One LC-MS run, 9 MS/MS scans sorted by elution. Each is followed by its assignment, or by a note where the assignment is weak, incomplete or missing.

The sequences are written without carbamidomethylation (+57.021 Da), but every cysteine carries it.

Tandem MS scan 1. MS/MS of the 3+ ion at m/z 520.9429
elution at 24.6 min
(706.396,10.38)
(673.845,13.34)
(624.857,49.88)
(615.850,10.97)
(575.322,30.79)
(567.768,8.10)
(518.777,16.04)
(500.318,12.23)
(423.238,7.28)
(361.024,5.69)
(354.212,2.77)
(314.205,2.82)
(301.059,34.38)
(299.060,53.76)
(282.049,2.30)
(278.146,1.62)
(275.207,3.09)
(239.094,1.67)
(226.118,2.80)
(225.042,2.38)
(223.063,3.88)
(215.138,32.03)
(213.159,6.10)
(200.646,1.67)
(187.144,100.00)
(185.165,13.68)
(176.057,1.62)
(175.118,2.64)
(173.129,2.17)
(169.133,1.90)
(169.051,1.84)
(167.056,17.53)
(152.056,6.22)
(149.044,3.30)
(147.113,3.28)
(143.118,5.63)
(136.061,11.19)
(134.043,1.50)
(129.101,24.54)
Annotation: 147.113 [y1 +K] | 275.207 [y2 +K] | 500.318 [y4 +PQ] | 567.768 [y9(2+)] | 673.845 [y11(2+) +VL] | 215.138 [b2 +TL] | 314.205 [b3 +V] | 129.101 [y1-18] | 706.396 [y6-98] | 518.777 [y9-98(2+)] | 575.322 [y10-98(2+)] | 624.857 [y11-98(2+)] | 187.144 [a2] | 185.165 [internal-LV-28] | 213.159 [internal-LV] | 226.118 [internal-PQ] | 354.212 [internal-PQK]
Possible identities: {"TLVLSDKHS(ph)PQKK": "high, 90%", "TLVLS(ph)DKHSPQKK": "very low, 10%"}
The peaks do not settle the modification site.
Formula: C65H114N19O23P; Bond coverage: 6 of 12

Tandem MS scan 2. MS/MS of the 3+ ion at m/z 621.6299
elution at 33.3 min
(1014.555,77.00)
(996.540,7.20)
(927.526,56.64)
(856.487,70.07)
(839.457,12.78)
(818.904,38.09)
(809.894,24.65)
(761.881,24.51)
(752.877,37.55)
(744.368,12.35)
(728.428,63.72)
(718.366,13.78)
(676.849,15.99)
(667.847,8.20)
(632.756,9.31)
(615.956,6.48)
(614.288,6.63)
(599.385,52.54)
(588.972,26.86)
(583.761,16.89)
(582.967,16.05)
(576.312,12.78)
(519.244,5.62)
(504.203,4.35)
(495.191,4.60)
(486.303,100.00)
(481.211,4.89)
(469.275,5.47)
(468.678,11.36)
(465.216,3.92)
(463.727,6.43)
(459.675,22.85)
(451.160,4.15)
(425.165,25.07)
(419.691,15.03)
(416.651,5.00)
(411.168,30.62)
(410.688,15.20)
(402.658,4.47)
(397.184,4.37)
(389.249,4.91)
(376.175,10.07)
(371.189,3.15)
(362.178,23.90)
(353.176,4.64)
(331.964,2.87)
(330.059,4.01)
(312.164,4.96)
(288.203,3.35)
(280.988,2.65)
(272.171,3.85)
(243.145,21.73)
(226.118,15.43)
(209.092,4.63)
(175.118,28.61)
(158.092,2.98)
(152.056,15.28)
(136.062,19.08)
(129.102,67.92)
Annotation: 175.118 [y1 +R] | 288.203 [y2 +I] | 389.249 [y3 +T] | 486.303 [y4 +P] | 599.385 [y5 +L] | 728.428 [y6 +E] | 856.487 [y7 +Q] | 927.526 [y8 +A] | 1014.555 [y9 +S] | 576.312 [y10(2+) +H] | 676.849 [y13(2+) +GSG] | 243.145 [b2 +KN] | 425.165 [b8(2+)] | 468.678 [b9(2+) +S] | 504.203 [b10(2+) +A] | 632.756 [b12(2+) +QE] | 158.092 [y1-17] | 469.275 [y4-17] | 839.457 [y7-17] | 996.540 [y9-18] | 667.847 [y13-18(2+)] | 718.366 [y14-98(2+)] | 761.881 [y15-98(2+)] | 818.904 [y16-98(2+)] | 226.118 [b2-17] | 312.164 [b3-18] | 614.288 [b7-98] | 376.175 [b8-98(2+)] | 416.651 [b8-17(2+)] | 419.691 [b9-98(2+)] | 459.675 [b9-18(2+)] | 495.191 [b10-18(2+)] | 519.244 [b11-98(2+)] | 583.761 [b12-98(2+)] | 588.972 [p-98(3+)] | 615.956 [p-17(3+)]
Possible identities: {"KNST(ph)GSGHSAQELPTIR": "low, 45%", "KNSTGS(ph)GHSAQELPTIR": "very low, 30%", "KNS(ph)TGSGHSAQELPTIR": "very low, 20%"}
The peaks do not settle the modification site.

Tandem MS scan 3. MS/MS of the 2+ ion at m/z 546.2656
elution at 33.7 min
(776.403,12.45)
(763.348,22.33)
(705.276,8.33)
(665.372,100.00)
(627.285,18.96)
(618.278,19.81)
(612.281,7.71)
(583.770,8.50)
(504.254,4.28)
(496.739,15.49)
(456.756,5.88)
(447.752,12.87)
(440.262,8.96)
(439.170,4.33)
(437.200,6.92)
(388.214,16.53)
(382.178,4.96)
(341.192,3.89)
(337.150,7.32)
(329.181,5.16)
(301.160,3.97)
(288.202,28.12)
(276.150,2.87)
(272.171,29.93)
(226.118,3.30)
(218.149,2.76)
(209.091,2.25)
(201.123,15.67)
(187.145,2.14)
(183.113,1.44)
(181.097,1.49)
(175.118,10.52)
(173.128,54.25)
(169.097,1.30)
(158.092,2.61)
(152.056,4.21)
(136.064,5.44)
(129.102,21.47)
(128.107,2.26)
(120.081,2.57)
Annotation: 175.118 [y1 +R] | 272.171 [y2 +P] | 439.170 [y3 +S(ph)] | 763.348 [y6 +PQV] | 382.178 [y6(2+)] | 201.123 [b2 +SI] | 329.181 [b3 +Q] | 158.092 [y1-17] | 341.192 [y3-98] | 440.262 [y4-98] | 665.372 [y6-98] | 437.200 [y7-18(2+)] | 183.113 [b2-18] | 173.128 [a2] | 226.118 [internal-QP]
Possible identities: {"SIQPQVS(ph)PR": "very high, 99%"}
Formula: C43H75N14O17P; Bond coverage: 5 of 8; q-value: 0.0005

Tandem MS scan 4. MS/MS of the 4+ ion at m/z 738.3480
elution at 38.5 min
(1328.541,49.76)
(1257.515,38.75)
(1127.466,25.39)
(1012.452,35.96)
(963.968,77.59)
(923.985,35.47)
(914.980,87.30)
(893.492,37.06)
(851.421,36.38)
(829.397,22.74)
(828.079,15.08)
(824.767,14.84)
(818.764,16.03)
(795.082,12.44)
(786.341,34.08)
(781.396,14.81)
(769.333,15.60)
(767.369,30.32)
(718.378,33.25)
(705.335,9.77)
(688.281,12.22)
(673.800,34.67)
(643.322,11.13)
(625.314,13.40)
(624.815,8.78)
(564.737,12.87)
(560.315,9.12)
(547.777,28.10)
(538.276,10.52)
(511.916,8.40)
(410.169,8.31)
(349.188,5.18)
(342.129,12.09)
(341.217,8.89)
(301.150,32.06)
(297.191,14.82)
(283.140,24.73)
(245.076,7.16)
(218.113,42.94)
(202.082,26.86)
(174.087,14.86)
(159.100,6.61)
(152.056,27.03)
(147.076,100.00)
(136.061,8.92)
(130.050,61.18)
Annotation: 560.315 [y5] | 349.188 [y6(2+) +H] | 893.492 [y8 +PV] | 767.369 [y13(2+)] | 511.916 [y13(3+)] | 202.082 [b2 +NS] | 301.150 [b3 +V] | 718.378 [y13-98(2+)] | 963.968 [y18-98(2+)] | 283.140 [b3-18] | 174.087 [a2] | 297.191 [internal-PAK]
Possible identities: {"NSVAGSNPAKPGLGS(ph)PGRYS(ph)PVHGSQLR": "moderate, 75%", "NSVAGS(ph)NPAKPGLGSPGRYS(ph)PVHGSQLR": "very low, 15%"}
The peaks do not settle the modification site.

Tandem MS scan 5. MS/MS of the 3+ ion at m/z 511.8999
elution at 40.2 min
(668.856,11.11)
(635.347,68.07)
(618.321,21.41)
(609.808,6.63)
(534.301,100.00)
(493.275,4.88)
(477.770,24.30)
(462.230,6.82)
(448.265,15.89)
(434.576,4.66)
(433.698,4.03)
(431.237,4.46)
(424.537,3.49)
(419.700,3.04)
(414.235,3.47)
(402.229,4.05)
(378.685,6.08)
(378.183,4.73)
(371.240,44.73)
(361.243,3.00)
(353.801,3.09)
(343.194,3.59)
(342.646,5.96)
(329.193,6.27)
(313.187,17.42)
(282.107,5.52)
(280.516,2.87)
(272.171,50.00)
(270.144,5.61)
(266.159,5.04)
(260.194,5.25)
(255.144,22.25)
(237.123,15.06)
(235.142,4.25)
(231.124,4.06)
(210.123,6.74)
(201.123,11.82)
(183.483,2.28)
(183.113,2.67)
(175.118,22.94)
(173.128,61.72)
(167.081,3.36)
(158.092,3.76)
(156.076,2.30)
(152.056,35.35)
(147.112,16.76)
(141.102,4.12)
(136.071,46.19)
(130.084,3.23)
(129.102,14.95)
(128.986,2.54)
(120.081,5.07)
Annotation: 175.118 [y1 +R] | 272.171 [y2 +P] | 371.240 [y3 +V] | 534.301 [y4 +Y] | 635.347 [y5 +T] | 266.159 [b2 +KH] | 158.092 [y1-17] | 255.144 [y2-17] | 618.321 [y5-17] | 448.265 [b4-98] | 173.128 [internal-VT-28] | 183.113 [internal-VT-18] | 201.123 [internal-VT]
Possible identities: {"KHS(ph)LS(ph)SVTYVPR": "low, 50%", "KHS(ph)LSS(ph)VTYVPR": "very low, 30%", "KHSLS(ph)S(ph)VTYVPR": "very low, 15%"}
The peaks do not settle the modification site.

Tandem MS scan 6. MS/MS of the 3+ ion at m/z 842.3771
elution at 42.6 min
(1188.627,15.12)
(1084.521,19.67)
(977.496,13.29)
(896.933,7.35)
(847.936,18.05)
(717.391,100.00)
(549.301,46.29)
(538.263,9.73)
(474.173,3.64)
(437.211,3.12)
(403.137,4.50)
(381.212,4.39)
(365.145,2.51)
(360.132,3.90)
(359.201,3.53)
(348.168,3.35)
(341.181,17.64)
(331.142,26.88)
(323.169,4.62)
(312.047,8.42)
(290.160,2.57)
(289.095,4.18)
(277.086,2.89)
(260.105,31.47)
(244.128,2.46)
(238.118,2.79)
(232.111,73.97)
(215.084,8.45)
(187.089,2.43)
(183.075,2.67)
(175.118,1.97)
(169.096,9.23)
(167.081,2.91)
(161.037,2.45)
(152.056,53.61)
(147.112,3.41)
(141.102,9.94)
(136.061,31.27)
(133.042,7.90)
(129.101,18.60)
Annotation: 147.112 [y1 +K] | 381.212 [y3 +SF] | 549.301 [y5 +PA] | 717.391 [y7 +PA] | 359.201 [y7(2+)] | 1188.627 [y12] | 896.933 [y17(2+)] | 260.105 [b2 +CV] | 331.142 [b3 +A] | 129.101 [y1-18] | 847.936 [y17-98(2+)] | 1084.521 [y21-98(2+)] | 133.042 [a1] | 232.111 [a2] | 141.102 [internal-PA-28] | 169.096 [internal-PA] | 244.128 [internal-DK] | 289.095 [internal-CQ] | 341.181 [internal-PDK] | 360.132 [internal-ACQ] | 403.137 [internal-CQN] | 474.173 [internal-ACQN]
Possible identities: {"CVACQNPDKPS(ph)PSTSVPAPASFK": "high, 85%", "another sequence or form": "very low, 15%"}
Formula: C104H166N29O38PS2; Bond coverage: 8 of 22

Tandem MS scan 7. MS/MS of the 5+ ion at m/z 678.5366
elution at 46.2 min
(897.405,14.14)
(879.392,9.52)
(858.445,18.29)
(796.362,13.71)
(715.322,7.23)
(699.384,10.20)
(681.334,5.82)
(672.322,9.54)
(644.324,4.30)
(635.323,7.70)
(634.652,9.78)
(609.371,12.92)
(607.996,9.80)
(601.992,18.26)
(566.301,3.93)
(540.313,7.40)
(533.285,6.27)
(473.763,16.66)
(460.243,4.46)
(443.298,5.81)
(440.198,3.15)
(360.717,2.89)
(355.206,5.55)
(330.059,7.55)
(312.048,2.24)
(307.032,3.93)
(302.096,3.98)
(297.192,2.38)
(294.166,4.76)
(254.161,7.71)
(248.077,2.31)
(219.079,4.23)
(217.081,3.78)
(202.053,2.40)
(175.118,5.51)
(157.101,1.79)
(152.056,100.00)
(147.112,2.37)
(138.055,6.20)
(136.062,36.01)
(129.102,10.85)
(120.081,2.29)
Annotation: 147.112 [y1 +K] | 443.298 [y4 +PAK] | 254.161 [b2 +RP] | 355.206 [b3 +T] | 566.301 [b5 +PN] | 681.334 [b6 +D] | 796.362 [b7 +D] | 897.405 [b8 +T] | 129.102 [y1-18] | 609.371 [y6-98] | 879.392 [b8-18] | 440.198 [b8-18(2+)] | 297.192 [internal-PAK] | 302.096 [internal-DEG]
Possible identities: {"RPTPNDDTLDEGVGLVHSNIATEHIPS(ph)PAKK": "high, 90%"}
Formula: C142H231N42O52P; Bond coverage: 8 of 30

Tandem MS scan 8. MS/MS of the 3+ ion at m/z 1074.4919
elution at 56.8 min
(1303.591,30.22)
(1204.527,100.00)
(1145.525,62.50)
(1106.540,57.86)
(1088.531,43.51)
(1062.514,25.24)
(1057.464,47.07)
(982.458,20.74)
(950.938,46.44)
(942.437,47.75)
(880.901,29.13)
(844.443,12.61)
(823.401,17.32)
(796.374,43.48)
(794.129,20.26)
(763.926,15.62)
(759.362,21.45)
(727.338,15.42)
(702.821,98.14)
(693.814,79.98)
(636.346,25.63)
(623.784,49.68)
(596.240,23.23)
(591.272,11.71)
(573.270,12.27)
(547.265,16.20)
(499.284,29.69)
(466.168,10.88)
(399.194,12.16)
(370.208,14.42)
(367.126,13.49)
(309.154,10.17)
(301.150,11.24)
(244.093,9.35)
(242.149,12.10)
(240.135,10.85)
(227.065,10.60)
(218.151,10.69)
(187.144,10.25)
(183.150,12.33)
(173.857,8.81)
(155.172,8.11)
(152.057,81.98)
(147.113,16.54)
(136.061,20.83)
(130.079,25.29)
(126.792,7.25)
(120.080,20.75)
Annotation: 147.113 [y1 +K] | 218.151 [y2 +A] | 727.338 [y6] | 942.437 [y8 +TN] | 1057.464 [y9 +D] | 1204.527 [y10 +F] | 301.150 [b3 +KGD] | 499.284 [b5 +VV] | 636.346 [b6 +H] | 796.374 [b7 +C] | 982.458 [b8 +W] | 1145.525 [b9 +Y] | 573.270 [b9(2+)] | 623.784 [b10(2+) +T] | 1303.591 [b11 +G] | 702.821 [b12(2+) +T] | 759.362 [b13(2+) +L] | 823.401 [b14(2+) +Q] | 880.901 [b15(2+) +D] | 596.240 [y5-18] | 844.443 [y8-98] | 1106.540 [y10-98] | 693.814 [b12-18(2+)] | 950.938 [b17-18(2+)] | 242.149 [internal-LQ] | 244.093 [internal-QD] | 120.080 [imm(F)]
Possible identities: {"KGDVVHCWYTGTLQDGTVFDTNIQTS(ph)AK": "moderate, 70%", "KGDVVHCWYTGTLQDGTVFDTNIQT(ph)SAK": "very low, 30%"}
The peaks do not settle the modification site.

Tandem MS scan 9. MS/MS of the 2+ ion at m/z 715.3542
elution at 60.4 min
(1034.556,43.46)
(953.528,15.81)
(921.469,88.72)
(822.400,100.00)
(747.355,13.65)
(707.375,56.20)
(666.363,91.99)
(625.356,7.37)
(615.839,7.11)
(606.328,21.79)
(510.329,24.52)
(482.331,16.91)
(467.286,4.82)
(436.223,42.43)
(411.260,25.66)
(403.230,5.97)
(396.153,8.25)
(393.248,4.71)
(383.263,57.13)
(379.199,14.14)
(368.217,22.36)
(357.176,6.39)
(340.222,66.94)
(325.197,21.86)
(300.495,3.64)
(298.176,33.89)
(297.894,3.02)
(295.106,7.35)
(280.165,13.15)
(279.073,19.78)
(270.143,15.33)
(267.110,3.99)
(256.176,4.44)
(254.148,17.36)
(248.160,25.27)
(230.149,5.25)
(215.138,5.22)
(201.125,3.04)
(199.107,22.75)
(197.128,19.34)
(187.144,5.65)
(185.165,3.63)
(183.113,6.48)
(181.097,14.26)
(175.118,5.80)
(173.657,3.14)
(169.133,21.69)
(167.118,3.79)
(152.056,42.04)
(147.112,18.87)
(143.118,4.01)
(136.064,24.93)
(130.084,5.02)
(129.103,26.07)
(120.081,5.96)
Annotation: 147.112 [y1 +K] | 248.160 [y2 +T] | 379.199 [y3 +M] | 436.223 [y4 +G] | 606.328 [y6 +GI] | 707.375 [y7 +T] | 822.400 [y8 +D] | 921.469 [y9 +V] | 1034.556 [y10 +I] | 295.106 [b2 +T(ph)L] | 396.153 [b3 +T] | 129.103 [y1-18] | 130.084 [y1-17] | 230.149 [y2-18] | 615.839 [y12-18(2+)] | 197.128 [b2-98] | 298.176 [b3-98] | 411.260 [b4-98] | 510.329 [b5-98] | 625.356 [b6-98] | 953.528 [b10-98] | 267.110 [a2] | 666.363 [p-98(2+)] | 187.144 [internal-LT-28] | 215.138 [internal-LT]
Possible identities: {"T(ph)LTIVDTGIGMTK": "low, 45%", "T(ph)LTLVDTGIGMTK": "low, 45%", "TLT(ph)IVDTGIGMTK": "very low, 10%"}

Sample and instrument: The sample material stems from Homo sapiens. The sample: material: cancer cell line. Digestion: trypsin. MS used: Q Exactive Plus.